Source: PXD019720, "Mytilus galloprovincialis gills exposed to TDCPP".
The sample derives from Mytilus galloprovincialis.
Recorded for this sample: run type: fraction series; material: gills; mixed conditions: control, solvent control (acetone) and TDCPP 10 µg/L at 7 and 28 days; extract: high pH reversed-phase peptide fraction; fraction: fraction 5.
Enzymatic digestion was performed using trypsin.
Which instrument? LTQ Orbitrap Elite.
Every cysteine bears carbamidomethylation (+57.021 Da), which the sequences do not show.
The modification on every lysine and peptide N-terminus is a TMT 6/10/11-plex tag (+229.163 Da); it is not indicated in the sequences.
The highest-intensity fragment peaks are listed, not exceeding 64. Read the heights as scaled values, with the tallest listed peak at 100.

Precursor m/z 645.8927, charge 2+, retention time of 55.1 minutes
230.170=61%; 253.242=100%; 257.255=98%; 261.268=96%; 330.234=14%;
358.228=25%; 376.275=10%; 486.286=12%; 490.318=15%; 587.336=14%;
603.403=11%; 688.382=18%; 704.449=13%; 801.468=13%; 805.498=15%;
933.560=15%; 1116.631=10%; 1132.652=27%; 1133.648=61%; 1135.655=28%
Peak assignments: 230.170 is whole tag, 330.234 is a1, 358.228 is b1, 376.275 is y1, 486.286 is b2, 490.318 is y2, 587.336 is b3, 603.403 is y3, 688.382 is b4, 704.449 is y4, 801.468 is b5, 805.498 is y5, 933.560 is y6
First choice: QQTTLNK
Confidence: 99%
Formula: C50[13C]8H101N13[15N]2O17
Monoisotopic mass: 1289.7709 Da
Backbone bonds with an ion: 6 of 6
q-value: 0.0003
Observed mass: 1289.771 Da
Order taken from the database: none